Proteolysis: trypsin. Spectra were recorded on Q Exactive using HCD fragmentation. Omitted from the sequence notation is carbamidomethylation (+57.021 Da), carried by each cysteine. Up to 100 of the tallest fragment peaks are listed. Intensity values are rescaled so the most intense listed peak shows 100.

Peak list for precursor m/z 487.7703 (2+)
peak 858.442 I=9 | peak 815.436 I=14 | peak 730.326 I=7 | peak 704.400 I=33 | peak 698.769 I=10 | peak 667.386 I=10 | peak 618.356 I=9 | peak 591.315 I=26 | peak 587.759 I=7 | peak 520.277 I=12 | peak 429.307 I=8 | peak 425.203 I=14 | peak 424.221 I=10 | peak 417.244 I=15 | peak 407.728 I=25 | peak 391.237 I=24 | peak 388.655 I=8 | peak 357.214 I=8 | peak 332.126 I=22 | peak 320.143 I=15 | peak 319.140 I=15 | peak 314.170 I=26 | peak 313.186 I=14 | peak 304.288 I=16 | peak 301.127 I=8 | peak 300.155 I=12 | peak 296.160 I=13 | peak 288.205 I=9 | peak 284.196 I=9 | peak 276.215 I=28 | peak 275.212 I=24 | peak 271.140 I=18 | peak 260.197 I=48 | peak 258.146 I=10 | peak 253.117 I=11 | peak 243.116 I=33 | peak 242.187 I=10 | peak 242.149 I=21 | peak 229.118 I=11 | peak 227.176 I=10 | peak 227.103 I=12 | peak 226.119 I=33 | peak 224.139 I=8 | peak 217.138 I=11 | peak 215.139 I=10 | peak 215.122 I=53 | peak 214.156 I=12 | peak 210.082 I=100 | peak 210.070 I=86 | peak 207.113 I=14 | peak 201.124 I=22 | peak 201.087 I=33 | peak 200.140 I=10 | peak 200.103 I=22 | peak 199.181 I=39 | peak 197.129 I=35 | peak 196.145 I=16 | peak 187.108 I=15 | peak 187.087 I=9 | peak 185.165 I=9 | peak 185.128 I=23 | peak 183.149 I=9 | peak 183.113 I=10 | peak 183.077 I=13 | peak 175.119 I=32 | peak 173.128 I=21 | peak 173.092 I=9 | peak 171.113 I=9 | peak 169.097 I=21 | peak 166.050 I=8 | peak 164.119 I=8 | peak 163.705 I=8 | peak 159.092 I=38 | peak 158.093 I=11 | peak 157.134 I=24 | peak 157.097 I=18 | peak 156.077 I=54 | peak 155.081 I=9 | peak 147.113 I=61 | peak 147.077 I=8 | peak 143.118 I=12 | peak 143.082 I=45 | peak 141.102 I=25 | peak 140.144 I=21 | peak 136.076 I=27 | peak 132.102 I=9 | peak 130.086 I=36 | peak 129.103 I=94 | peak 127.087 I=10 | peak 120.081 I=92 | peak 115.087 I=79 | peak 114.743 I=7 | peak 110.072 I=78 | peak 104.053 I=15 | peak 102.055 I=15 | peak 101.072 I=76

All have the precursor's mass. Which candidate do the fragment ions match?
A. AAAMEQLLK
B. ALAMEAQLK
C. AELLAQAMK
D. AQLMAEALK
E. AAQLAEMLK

It is E, AAQLAEMLK. Matched b and y ions: 3 for A, 3 for B, 3 for C, 4 for D and 9 for E.

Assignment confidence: near certain, 99%
Peak labels: 101.072 immonium Q, 102.055 immonium E, 104.053 immonium M, 115.087 a2, 129.103 y1-H2O, 130.086 y1-NH3, 143.082 b2, 147.113 y1, 242.187 y2-H2O, 260.197 y2, 271.140 b3, 296.160 y5^2, 313.186 int. AQL, 314.170 int. LAE, 332.126 int. AEM, 391.237 y3, 407.728 y7-H2O^2, 520.277 y4, 591.315 y5, 704.400 y6, 815.436 y7-NH3